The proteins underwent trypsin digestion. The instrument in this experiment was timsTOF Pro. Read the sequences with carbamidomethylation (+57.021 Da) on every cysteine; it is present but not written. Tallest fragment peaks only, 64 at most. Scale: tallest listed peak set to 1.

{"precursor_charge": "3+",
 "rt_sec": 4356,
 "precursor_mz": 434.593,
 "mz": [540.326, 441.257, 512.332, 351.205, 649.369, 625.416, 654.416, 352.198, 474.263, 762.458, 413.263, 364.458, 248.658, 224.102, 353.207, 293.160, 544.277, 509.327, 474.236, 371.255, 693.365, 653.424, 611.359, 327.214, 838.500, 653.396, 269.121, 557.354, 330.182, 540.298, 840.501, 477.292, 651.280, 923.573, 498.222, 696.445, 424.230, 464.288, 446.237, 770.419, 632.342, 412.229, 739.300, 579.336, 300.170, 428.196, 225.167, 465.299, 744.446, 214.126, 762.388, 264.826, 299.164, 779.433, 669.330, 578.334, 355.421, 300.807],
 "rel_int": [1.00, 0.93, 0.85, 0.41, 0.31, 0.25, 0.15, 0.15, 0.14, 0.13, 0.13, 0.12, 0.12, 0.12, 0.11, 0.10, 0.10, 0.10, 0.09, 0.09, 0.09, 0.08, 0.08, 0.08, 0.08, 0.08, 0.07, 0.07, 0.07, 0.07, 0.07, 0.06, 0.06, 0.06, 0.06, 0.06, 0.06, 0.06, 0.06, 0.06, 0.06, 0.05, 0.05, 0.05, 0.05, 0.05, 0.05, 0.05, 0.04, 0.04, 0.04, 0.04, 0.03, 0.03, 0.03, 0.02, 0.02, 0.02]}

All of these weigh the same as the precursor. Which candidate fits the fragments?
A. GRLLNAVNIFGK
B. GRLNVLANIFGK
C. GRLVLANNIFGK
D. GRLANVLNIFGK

The answer is B.

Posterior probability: 99%
Ions assigned: [(214.126, "b2"), (327.214, "b3"), (351.205, "y3"), (413.263, "a4"), (424.230, "b4-NH3"), (441.257, "b4"), (464.288, "y4"), (512.332, "a5"), (540.326, "b5"), (578.334, "y5"), (632.342, "y6-NH3"), (649.369, "y6"), (762.458, "y7"), (838.500, "b8")]